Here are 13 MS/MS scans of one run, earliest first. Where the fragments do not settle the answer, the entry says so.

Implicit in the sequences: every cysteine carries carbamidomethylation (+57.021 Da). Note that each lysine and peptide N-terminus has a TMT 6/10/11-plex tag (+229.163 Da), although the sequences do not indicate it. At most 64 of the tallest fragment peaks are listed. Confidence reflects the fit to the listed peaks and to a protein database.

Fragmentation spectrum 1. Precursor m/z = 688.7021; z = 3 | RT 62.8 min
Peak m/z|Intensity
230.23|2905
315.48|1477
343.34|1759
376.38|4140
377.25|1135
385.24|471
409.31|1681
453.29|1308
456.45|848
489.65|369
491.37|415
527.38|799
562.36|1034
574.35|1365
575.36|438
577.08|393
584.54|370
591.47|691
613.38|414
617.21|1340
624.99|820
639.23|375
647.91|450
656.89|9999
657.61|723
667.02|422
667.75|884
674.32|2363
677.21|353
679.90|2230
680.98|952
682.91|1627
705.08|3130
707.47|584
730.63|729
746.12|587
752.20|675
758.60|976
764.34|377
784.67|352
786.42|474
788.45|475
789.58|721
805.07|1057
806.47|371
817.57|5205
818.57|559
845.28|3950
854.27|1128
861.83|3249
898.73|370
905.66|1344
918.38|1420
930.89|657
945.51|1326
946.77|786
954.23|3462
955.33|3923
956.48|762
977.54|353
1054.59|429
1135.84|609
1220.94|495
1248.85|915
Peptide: IIAEGANGPTTPEADK, carrying a sodium ion in place of a proton (+21.982 Da) at an undetermined site 90%
Organism: Mus musculus
Ion assignments:
343.34 → b1
376.38 → y1
377.25 → y1 iso1
456.45 → b2
491.37 → y2
562.36 → y3
682.91 → prec-H2O+++
705.08 → y12++
752.20 → b13++
784.67 → b6
805.07 → y14++
845.28 → b15++
861.83 → y15++
898.73 → b7

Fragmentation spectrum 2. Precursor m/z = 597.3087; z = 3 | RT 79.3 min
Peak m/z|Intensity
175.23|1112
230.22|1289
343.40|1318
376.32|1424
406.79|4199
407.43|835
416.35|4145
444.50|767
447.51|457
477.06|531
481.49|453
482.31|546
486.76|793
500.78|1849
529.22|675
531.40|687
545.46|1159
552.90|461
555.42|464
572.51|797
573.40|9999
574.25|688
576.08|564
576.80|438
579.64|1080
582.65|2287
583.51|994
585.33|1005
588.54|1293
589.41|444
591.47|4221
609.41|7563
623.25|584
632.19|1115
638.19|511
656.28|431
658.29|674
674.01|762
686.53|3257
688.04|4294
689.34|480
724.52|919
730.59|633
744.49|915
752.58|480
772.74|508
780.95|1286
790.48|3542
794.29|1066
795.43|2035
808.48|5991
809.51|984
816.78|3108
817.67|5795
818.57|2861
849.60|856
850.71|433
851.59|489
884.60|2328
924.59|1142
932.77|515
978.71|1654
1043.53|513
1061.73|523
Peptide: ITEIYEGTSEIQR and a sodium ion in place of a proton (+21.982 Da), position not fixed by the fragments 90%
Organism: Mus musculus
Ion assignments:
175.23 → y1
343.40 → b1
416.35 → y3
444.50 → b2
500.78 → b6++
545.46 → y4 or a3
552.90 → y9++
555.42 → b3-H2O
573.40 → b3
574.25 → b3 iso1
591.47 → prec-H2O+++
609.41 → y10++
674.01 → y11++
686.53 → b4
688.04 → b10++
724.52 → y12++
744.49 → b11++
790.48 → y7
808.48 → b12++
849.60 → b5
850.71 → b5 iso1

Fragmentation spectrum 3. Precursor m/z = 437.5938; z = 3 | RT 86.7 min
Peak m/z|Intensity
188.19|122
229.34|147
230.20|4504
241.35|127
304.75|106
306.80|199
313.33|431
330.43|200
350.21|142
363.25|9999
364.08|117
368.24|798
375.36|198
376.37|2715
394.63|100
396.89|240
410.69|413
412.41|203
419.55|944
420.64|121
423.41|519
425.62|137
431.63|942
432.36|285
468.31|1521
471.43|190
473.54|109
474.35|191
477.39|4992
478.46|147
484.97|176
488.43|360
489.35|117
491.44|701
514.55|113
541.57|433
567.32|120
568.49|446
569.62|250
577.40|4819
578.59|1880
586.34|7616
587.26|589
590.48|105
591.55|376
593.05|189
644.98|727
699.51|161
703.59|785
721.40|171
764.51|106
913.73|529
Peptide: LQDLVDK plus a sodium ion in place of a proton (+21.982 Da), site not determined 90%
Ion assignments:
363.25 → y4++
376.37 → y1
431.63 → prec-H2O+++
468.31 → b6++
586.34 → b3
587.26 → b3 iso1

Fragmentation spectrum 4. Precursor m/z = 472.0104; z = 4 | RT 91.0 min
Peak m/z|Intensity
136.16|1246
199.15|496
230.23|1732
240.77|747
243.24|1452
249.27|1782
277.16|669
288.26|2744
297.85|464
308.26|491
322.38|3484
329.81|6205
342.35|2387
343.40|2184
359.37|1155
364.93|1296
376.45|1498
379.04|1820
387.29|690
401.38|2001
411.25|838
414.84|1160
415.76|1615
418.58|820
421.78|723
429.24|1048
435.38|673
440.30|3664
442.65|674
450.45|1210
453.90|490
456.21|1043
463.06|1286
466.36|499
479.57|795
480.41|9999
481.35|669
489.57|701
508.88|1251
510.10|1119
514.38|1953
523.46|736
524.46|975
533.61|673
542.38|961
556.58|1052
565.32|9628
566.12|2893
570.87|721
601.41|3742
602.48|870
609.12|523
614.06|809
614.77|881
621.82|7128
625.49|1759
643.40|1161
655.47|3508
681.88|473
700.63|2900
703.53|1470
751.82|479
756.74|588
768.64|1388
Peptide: unknown

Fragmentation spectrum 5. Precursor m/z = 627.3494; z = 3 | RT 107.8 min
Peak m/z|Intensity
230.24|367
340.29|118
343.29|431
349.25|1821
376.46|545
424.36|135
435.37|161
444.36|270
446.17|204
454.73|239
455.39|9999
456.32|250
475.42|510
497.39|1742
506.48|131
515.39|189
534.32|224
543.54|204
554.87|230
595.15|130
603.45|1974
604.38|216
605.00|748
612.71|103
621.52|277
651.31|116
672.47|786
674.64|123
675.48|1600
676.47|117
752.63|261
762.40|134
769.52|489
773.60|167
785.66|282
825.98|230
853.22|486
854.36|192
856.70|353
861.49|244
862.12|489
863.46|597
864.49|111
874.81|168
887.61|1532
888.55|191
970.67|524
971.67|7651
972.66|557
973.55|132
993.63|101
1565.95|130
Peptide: LTVELADPDAEVK, carrying a sodium ion in place of a proton (+21.982 Da) at an undetermined site 90%
Organism: Mus musculus
Ion assignments:
343.29 → b1
376.46 → y1
444.36 → b2
455.39 → y6++
475.42 → y2
543.54 → b3
603.45 → b9++
605.00 → y9++
621.52 → prec-H2O+++
672.47 → b4
675.48 → y4
676.47 → y4 iso1
769.52 → y12++
785.66 → b5
856.70 → b6
971.67 → b7
972.66 → b7 iso1

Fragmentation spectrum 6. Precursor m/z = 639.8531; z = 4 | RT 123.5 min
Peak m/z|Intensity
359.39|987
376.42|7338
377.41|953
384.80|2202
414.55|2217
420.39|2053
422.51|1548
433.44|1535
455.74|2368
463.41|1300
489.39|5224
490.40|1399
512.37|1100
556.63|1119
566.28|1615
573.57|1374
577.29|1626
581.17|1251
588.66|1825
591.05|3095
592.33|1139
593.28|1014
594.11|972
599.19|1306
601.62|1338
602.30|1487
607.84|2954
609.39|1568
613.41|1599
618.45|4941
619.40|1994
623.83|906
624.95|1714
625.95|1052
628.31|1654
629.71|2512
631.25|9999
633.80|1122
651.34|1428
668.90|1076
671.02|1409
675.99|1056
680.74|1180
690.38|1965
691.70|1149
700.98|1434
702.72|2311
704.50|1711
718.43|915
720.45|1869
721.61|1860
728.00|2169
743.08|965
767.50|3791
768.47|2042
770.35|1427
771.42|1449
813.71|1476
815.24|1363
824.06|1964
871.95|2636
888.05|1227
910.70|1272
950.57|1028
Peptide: ALPQEAAIETTAISSSM[Oxidation]VIK with a sodium ion in place of a proton (+21.982 Da); the site is not settled 90%
Organism: Mus musculus
Ion assignments:
376.42 → y1
377.41 → y1 iso1
414.55 → b2
489.39 → y2
490.40 → y2 iso1
588.66 → y3
591.05 → y9++
767.50 → y12++
824.06 → y13++
910.70 → b7

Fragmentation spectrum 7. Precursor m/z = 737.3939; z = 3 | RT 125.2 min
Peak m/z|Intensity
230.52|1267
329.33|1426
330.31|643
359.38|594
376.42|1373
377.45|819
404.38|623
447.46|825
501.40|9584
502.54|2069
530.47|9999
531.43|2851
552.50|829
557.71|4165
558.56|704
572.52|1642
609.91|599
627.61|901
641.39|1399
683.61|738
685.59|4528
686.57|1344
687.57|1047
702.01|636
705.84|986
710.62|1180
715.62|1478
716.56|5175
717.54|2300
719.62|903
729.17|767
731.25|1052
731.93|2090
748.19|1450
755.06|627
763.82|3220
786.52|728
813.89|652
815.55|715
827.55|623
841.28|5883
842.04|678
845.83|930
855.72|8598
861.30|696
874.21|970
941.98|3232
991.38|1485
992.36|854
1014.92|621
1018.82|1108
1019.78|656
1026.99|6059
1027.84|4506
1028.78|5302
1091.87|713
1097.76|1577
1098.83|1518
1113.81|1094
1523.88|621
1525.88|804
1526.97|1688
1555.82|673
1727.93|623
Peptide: no reliable match

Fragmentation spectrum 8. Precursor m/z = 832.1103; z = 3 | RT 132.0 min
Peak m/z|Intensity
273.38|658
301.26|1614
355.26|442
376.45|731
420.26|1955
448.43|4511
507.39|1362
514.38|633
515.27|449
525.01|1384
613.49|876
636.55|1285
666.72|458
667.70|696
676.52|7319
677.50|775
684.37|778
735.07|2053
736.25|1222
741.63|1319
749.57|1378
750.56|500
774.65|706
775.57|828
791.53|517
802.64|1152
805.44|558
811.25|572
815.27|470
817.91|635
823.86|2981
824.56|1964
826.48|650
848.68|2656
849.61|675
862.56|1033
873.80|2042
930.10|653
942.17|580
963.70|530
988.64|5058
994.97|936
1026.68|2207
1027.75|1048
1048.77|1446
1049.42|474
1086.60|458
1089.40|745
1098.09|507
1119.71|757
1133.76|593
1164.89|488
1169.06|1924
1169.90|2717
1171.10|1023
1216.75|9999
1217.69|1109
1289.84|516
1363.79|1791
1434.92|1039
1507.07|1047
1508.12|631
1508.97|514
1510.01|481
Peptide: no confident match

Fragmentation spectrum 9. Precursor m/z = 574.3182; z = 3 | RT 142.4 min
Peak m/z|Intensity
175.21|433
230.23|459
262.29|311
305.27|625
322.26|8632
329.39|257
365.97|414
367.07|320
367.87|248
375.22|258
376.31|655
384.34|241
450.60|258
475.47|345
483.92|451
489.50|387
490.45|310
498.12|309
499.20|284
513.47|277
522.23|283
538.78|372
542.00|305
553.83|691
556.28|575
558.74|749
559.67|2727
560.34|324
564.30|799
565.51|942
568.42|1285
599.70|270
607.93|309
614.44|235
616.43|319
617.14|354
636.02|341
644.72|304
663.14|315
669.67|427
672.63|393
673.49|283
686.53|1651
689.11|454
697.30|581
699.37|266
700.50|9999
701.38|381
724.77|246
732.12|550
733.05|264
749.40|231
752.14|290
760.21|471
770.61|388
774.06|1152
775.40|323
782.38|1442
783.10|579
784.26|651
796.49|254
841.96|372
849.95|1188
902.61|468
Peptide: VTTISAGLIYEFR plus a sodium ion in place of a proton (+21.982 Da), site not determined 90%
Organism: Mus musculus
Ion assignments:
175.21 → y1
322.26 → y2
568.42 → prec-H2O+++
700.50 → b11++
749.40 → y5
774.06 → b12++

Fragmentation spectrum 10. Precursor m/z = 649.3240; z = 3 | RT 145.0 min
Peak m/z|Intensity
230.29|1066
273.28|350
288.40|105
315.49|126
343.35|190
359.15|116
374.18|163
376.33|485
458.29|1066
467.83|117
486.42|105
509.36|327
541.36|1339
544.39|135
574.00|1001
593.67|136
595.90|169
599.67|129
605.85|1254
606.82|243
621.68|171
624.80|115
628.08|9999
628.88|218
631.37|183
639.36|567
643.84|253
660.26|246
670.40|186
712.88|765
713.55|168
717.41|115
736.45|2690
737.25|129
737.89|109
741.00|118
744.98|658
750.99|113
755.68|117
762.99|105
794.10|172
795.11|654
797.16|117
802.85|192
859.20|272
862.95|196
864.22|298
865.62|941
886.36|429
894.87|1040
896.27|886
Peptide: IDYDEFLEFM[Oxidation]K + a sodium ion in place of a proton (+21.982 Da) (site open) 90%
Organism: Mus musculus
Ion assignments:
376.33 → y1
458.29 → b2
541.36 → y6++
605.85 → y7++
736.45 → b4
737.25 → b4 iso1
744.98 → y9++
865.62 → b5

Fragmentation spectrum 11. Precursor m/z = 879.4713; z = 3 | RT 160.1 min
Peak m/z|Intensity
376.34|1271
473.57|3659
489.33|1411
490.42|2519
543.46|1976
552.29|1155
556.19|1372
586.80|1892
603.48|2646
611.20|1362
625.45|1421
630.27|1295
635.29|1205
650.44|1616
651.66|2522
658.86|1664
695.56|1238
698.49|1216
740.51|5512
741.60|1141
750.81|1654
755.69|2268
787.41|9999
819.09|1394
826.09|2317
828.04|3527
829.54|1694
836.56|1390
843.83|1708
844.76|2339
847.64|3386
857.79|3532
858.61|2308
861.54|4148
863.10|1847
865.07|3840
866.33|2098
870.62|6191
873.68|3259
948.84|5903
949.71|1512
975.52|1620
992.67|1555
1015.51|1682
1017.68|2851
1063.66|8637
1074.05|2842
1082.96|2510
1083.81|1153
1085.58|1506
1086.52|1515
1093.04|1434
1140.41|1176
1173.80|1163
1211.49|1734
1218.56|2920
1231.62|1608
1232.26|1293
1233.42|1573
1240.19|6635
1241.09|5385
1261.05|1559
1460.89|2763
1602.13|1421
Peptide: unknown

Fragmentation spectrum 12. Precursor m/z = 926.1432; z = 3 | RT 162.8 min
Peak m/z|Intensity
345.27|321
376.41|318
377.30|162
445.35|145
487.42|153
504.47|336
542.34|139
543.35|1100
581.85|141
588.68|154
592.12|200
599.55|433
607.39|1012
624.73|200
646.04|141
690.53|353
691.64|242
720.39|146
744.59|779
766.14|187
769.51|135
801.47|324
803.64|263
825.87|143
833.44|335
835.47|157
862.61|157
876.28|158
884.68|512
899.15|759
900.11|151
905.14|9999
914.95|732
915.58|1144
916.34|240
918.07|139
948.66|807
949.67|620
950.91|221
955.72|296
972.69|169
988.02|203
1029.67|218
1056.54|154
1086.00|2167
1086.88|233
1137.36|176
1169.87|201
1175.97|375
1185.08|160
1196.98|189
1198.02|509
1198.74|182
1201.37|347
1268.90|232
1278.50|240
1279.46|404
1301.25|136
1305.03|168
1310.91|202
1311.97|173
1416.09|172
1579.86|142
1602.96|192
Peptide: no confident match

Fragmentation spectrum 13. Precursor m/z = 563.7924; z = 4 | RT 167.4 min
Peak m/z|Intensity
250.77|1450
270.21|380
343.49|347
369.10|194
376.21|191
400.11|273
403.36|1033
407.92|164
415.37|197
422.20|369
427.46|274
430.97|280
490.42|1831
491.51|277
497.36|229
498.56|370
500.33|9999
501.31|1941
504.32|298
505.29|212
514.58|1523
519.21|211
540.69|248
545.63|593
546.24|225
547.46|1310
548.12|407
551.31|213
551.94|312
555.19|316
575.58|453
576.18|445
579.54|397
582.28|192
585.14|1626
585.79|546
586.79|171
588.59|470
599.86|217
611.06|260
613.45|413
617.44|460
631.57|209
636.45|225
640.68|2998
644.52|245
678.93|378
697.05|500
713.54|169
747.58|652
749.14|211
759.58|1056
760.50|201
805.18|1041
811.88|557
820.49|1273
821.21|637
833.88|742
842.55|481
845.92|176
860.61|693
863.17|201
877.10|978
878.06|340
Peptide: IFPGDTILETGEVIPPMR + a calcium ion in place of two protons (+37.947 Da) (site open) 90%
Organism: Mus musculus
Ion assignments:
250.77 → y4++
343.49 → b1
403.36 → y3
490.42 → b2
491.51 → b2 iso1
500.33 → y4
501.31 → y4 iso1
613.45 → y5
640.68 → y11++
644.52 → b4
697.05 → y12++
747.58 → y13++
759.58 → b5
760.50 → b5 iso1
805.18 → y14++
820.49 → b13++
842.55 → b6-H2O
860.61 → b6
877.10 → b14++

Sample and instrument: Sample species: Mus musculus. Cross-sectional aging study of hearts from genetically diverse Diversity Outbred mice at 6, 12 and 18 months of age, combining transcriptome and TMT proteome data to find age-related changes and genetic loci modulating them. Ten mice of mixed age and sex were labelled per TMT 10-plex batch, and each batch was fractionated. The peptides come from proteins digested with trypsin. Note that the data were acquired on Orbitrap Fusion with CID fragmentation. MS2 resolution: low (0.5 m/z tolerance).